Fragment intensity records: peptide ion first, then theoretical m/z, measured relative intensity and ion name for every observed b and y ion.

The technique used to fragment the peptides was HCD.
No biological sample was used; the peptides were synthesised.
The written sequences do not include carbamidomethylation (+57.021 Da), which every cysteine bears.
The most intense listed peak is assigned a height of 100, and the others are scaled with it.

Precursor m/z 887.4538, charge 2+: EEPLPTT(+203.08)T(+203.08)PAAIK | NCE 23
147.113; 7 (y1)
259.092; 40 (b2)
260.197; 5 (y2)
331.234; 5 (y3)
356.145; 45 (b3)
469.229; 82 (b4)
499.324; 18 (y5)
566.282; 2 (b5)
653.343; 44 (y9(2+))
667.330; 2 (b6)
758.411; 80 (y11(2+))
803.451; 5 (y6)
1208.626; 2 (y8)
1305.678; 100 (y9)
1515.815; 6 (y11)

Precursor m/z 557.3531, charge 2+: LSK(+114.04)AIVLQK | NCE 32
147.113; 59 (y1)
201.123; 17 (b2)
275.171; 43 (y2)
388.255; 65 (y3)
443.261; 21 (b3)
457.295; 41 (y7(2+))
487.324; 63 (y4)
500.811; 55 (y8(2+))
514.298; 30 (b4)
600.408; 52 (y5)
627.382; 30 (b5)
671.445; 100 (y6)
726.451; 47 (b6)
839.535; 17 (b7)
913.583; 36 (y7)
967.594; 8 (b8)
1000.615; 38 (y8)

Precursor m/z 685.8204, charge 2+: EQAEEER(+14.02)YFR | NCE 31
175.119; 58 (y1)
258.108; 29 (b2)
322.187; 9 (y2)
329.146; 7 (b3)
392.709; 50 (y5(2+))
457.230; 37 (y6(2+))
485.251; 35 (y3)
557.270; 22 (y8(2+))
621.299; 100 (y9(2+))
655.367; 10 (y4)
886.390; 8 (b7)
1196.522; 35 (b9)

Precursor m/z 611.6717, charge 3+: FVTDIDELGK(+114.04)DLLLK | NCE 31
147.113; 24 (y1)
247.144; 48 (b2)
260.197; 24 (y2)
348.192; 4 (b3)
373.281; 11 (y3)
422.269; 5 (y6(2+))
450.779; 9 (y7(2+))
463.219; 5 (b4)
486.365; 11 (y4)
507.321; 9 (y8(2+))
571.843; 4 (y9(2+))
576.303; 2 (b5)
601.392; 18 (y5)
629.356; 15 (y10(2+))
685.898; 27 (y11(2+))
691.330; 3 (b6)
743.412; 16 (y12(2+))
793.935; 100 (y13(2+))
820.372; 4 (b7)
843.951; 11 (b14(2+))
900.551; 85 (y7)
1013.635; 29 (y8)
1142.678; 15 (y9)
1257.705; 23 (y10)
1370.789; 4 (y11)

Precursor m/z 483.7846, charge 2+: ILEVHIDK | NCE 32
147.113; 11 (y1)
227.175; 35 (b2)
262.140; 11 (y2)
306.179; 2 (y5(2+))
356.218; 9 (b3)
370.701; 2 (y6(2+))
375.224; 17 (y3)
427.243; 17 (y7(2+))
512.283; 42 (y4)
592.345; 20 (b5)
611.351; 36 (y5)
740.394; 100 (y6)
820.456; 2 (b7)
853.478; 69 (y7)

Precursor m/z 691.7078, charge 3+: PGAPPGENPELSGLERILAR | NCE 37
155.081; 37 (b2)
175.119; 14 (y1)
226.119; 27 (b3)
246.156; 2 (y2)
314.716; 3 (y5(2+))
323.171; 10 (b4)
359.240; 2 (y3)
464.290; 1 (y8(2+))
472.324; 4 (y4)
507.806; 3 (y9(2+))
564.348; 10 (y10(2+))
628.425; 3 (y5)
628.870; 3 (y11(2+))
677.396; 39 (y12(2+))
720.331; 1 (b8)
734.418; 23 (y13(2+))
798.939; 9 (y14(2+))
827.450; 30 (y15(2+))
875.976; 100 (y16(2+))
924.502; 31 (y17(2+))
960.021; 4 (y18(2+))
988.532; 12 (y19(2+))
1014.605; 1 (y9)
1127.690; 2 (y10)
1353.785; 2 (y12)

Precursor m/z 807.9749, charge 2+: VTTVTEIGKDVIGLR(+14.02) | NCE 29
189.135; 9 (y1)
201.123; 8 (b2)
302.171; 11 (b3)
359.240; 10 (y3)
401.239; 7 (b4)
472.324; 5 (y4)
492.814; 5 (y9(2+))
502.287; 6 (b5)
557.335; 6 (y10(2+))
571.393; 12 (y5)
607.859; 30 (y11(2+))
631.330; 12 (b6)
657.393; 22 (y12(2+))
686.420; 18 (y6)
707.917; 51 (y13(2+))
744.414; 5 (b7)
758.441; 25 (y14(2+))
801.435; 3 (b8)
814.515; 17 (y7)
871.536; 100 (y8)
984.620; 47 (y9)
1044.557; 7 (b10)
1113.663; 32 (y10)
1143.626; 4 (b11)
1214.710; 65 (y11)
1256.710; 3 (b12)
1313.779; 8 (y12)
1414.826; 7 (y13)
1426.815; 2 (b14)

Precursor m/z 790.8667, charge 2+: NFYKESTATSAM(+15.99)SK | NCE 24
234.145; 14 (y2)
262.119; 48 (b2)
381.180; 15 (y3)
425.182; 64 (b3)
452.217; 10 (y4)
539.249; 20 (y5)
553.277; 10 (b4)
578.779; 37 (y11(2+))
640.297; 26 (y6)
660.311; 99 (y12(2+))
682.320; 42 (b5)
711.334; 28 (y7)
733.845; 25 (y13(2+))
769.352; 16 (b6)
812.382; 24 (y8)
899.414; 70 (y9)
941.436; 5 (b8)
1028.456; 100 (y10)
1156.551; 57 (y11)
1319.615; 18 (y12)

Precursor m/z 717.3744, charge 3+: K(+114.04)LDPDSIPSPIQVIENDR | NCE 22
175.119; 1 (y1)
356.229; 2 (b2)
385.688; 2 (b6(2+))
404.189; 3 (y3)
437.225; 3 (y7(2+))
442.230; 2 (b7(2+))
471.256; 5 (b3)
490.756; 3 (b8(2+))
533.231; 9 (y4)
534.272; 2 (b9(2+))
542.293; 31 (y9(2+))
582.798; 3 (b10(2+))
585.809; 1 (y10(2+))
634.336; 100 (y11(2+))
639.340; 5 (b11(2+))
646.315; 18 (y5)
683.336; 1 (b5)
690.878; 2 (y12(2+))
703.370; 7 (b12(2+))
745.384; 13 (y6)
752.904; 8 (b13(2+))
770.368; 14 (b6)
809.446; 2 (b14(2+))
840.434; 2 (y15(2+))
873.442; 14 (y7)
883.452; 56 (b7)
986.527; 2 (y8)
1067.537; 9 (b9)
1083.579; 9 (y9)
1170.611; 4 (y10)
1267.664; 14 (y11)
1277.674; 2 (b11)